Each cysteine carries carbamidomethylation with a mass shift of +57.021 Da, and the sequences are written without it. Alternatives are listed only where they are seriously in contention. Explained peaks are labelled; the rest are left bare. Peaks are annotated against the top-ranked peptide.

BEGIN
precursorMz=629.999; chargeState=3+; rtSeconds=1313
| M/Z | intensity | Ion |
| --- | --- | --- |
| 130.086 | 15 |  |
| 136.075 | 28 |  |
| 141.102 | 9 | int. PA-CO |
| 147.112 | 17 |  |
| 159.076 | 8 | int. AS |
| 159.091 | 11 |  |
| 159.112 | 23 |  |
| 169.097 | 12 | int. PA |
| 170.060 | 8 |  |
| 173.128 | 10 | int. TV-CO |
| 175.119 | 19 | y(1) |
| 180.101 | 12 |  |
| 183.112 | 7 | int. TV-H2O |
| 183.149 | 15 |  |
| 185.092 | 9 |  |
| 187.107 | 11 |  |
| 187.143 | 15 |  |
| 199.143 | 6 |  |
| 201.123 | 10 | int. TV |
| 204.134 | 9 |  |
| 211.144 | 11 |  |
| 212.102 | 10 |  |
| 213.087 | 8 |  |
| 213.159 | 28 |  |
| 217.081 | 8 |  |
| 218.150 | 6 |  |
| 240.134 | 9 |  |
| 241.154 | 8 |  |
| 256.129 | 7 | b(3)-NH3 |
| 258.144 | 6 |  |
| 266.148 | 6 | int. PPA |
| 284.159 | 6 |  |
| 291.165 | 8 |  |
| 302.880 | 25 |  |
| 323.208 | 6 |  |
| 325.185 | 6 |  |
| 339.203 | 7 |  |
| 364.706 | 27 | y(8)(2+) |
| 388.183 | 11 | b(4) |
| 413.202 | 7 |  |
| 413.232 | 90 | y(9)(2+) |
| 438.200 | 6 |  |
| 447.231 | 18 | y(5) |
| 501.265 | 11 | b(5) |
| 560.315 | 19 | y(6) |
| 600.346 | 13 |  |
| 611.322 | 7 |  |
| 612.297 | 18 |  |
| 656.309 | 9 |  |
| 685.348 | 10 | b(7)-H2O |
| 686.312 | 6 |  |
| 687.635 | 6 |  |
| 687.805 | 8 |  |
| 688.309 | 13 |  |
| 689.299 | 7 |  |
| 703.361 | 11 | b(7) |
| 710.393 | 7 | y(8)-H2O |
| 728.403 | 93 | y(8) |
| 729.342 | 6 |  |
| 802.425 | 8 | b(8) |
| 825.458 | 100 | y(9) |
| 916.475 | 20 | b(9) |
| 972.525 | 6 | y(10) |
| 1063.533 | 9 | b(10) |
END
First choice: SGKDITTVNFPPALASGGR, probability 99%
PTMs: none | Elemental formula: C82H134N24O27 | Calculated mass: 1886.9850 Da | Matched intensity: 55% | Bond coverage: 10 of 18 | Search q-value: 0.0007 | Measured neutral mass: 1886.975 Da

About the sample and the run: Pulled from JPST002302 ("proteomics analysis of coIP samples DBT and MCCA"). The biological source of the sample is Mus musculus. The sample: genotype: wild type; treatment: IgG control pull-down. Proteins were subjected to digestion with trypsin. Mass spectrometer: Q Exactive. Fragmentation method: HCD.